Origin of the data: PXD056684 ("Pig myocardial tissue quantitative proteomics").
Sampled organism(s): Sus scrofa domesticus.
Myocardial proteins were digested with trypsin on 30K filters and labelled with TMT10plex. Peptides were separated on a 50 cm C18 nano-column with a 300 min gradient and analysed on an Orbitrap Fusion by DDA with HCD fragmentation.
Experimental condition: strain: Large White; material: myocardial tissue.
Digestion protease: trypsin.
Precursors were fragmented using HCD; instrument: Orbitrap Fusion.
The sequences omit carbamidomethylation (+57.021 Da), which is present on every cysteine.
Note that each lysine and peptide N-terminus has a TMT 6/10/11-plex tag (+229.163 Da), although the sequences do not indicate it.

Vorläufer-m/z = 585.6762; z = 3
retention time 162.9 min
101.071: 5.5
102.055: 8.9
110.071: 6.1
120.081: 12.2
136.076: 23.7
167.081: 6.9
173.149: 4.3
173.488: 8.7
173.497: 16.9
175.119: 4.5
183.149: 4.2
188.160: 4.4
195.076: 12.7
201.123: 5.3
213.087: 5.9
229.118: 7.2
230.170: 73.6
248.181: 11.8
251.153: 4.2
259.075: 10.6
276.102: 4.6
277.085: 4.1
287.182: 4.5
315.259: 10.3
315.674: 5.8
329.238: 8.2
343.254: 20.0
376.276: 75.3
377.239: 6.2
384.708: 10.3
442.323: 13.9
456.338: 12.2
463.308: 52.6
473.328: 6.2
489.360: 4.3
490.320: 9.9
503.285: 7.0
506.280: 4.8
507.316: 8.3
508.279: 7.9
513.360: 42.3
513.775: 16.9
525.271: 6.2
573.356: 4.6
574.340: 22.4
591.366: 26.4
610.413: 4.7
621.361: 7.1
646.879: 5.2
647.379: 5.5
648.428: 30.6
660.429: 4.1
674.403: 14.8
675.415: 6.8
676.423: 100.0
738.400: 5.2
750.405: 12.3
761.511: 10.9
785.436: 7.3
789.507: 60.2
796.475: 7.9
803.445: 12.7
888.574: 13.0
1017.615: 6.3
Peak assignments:
- 101.071: Q immonium
- 102.055: E immonium
- 136.076: Y immonium
- 201.123: int(VE-28)
- 229.118: int(VE)
- 230.170: cleaved tag
- 259.075: int(EM(ox)-18)
- 276.102: int(M(ox)Q)
- 277.085: int(EM(ox))
- 287.182: y3-18^2+
- 315.259: a1
- 343.254: b1
- 376.276: y1
- 456.338: b2
- 463.308: y2
- 513.360: b3
- 573.356: y3-18
- 574.340: y3-17
- 591.366: y3
- 648.428: a4
- 674.403: y4-64
- 676.423: b4
- 738.400: y4
- 761.511: a5
- 789.507: b5
- 803.445: y5-64
- 888.574: b6
- 1017.615: b7
Best hit: ILGYIVEM(ox)QSK
Confidence in the match: confident, 99%
Modifications: oxidation on M8 | Elemental formula: C74[13C]8H137N15[15N]2O22S | Calculated mass: 1754.0054 Da | Backbone bonds with an ion: 10 of 10